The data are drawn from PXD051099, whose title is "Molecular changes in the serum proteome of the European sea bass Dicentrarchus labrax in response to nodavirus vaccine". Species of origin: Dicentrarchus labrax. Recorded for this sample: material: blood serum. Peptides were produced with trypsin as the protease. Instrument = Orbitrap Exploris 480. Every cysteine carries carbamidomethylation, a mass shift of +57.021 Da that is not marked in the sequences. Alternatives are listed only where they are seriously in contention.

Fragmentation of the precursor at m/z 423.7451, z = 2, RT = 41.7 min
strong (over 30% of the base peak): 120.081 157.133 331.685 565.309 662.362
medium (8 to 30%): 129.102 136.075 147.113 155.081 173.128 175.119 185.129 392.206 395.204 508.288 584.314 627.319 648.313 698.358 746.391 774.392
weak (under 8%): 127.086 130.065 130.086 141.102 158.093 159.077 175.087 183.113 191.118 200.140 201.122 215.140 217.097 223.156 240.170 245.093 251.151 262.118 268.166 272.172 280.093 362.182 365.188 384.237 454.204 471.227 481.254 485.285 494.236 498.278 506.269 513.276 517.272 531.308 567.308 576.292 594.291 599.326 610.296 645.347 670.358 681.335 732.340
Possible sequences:
  ALPGIGYR, 0.99
Modified residues: none; Chemical formula: C39H63N11O10; Theoretical neutral mass: 845.4759 Da; Explained intensity: 51%; Cleavages seen: 5 of 7; Taxon: Dicentrarchus labrax; Order not shown by the fragments: A1-L2, G6-Y7
Interpreted peaks:
  331.685 y_6++
  565.309 y_5+
  662.362 y_6+
  157.133 a_2+
  395.204 y_3+
  155.081 int PG
  175.119 y_1+
  508.288 y_4+
  185.129 b_2+
  136.075 imm(Y)
  127.086 int PG-CO
  268.166 int LPG
  158.093 y_1-NH3+